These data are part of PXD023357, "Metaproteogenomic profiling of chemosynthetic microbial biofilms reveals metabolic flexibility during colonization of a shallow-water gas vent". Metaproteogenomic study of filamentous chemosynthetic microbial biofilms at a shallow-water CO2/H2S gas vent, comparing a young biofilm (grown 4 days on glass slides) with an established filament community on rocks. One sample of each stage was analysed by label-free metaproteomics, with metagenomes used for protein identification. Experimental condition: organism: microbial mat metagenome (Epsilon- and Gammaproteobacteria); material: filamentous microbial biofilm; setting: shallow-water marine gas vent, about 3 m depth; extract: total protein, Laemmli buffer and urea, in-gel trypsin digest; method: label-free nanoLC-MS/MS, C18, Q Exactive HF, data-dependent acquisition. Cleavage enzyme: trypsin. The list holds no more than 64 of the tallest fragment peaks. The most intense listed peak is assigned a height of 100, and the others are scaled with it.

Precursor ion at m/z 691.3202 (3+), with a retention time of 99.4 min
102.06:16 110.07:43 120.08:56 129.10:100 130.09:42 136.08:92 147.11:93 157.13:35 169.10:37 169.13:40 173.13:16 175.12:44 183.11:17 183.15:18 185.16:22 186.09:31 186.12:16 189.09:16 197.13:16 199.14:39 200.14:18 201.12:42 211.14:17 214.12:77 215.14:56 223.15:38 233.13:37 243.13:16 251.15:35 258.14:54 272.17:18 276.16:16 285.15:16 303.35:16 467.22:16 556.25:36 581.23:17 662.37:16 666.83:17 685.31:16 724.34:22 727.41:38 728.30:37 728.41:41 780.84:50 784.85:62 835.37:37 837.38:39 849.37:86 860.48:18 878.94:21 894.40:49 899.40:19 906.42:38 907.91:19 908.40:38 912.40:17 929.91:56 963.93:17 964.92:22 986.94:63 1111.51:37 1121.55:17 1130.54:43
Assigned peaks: 147.11: y1 +K, 276.16: y2 +E, 780.84: y15^2, 837.38: y16^2 +I, 894.40: y17^2 +N, 929.91: y18^2 +A, 986.94: y19^2 +N, 214.12: b2 +VN, 285.15: b3 +A, 1130.54: b12, 129.10: y1-18, 130.09: y1-17, 258.14: y2-18, 186.12: a2, 685.31: precursor-18^3, 102.06: Imm-E
Call: VNANIGNSATTSSIAEEVEK with a calcium ion in place of two protons (+37.947 Da) (unlocalised)
Confidence in the match: about even